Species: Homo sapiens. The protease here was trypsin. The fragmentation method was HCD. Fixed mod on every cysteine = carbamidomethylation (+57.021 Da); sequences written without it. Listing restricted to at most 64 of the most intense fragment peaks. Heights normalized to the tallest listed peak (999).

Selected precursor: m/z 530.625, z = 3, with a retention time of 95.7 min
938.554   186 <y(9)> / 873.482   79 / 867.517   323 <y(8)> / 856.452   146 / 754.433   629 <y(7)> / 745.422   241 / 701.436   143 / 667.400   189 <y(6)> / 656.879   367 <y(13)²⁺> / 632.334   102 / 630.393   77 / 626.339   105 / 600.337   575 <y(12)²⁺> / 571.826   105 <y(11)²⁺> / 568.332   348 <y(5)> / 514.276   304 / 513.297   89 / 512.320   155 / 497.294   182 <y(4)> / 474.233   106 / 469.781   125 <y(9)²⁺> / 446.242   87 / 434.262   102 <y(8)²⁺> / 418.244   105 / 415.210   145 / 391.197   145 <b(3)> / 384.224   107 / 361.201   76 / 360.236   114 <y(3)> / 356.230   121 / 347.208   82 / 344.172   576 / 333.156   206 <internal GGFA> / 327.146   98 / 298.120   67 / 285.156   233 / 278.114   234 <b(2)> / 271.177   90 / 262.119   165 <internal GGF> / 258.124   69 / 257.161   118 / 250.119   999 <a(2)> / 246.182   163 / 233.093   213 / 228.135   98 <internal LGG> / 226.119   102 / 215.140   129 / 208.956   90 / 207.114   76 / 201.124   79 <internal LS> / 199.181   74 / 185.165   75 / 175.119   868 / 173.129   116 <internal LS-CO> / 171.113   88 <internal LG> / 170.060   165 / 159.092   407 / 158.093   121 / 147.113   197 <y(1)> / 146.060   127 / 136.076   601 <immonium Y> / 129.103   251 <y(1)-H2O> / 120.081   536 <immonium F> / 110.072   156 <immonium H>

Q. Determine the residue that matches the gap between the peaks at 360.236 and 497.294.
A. Taking the difference yields 137.058, in agreement with histidine (H), residue mass 137.059.

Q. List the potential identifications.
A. NYLGGFALSVAHGRK (firm)

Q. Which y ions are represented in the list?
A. y1, y3, y4, y5, y6, y7, y8, y9, y11, y12 and y13.

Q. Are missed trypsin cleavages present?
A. 1 skipped, after R14.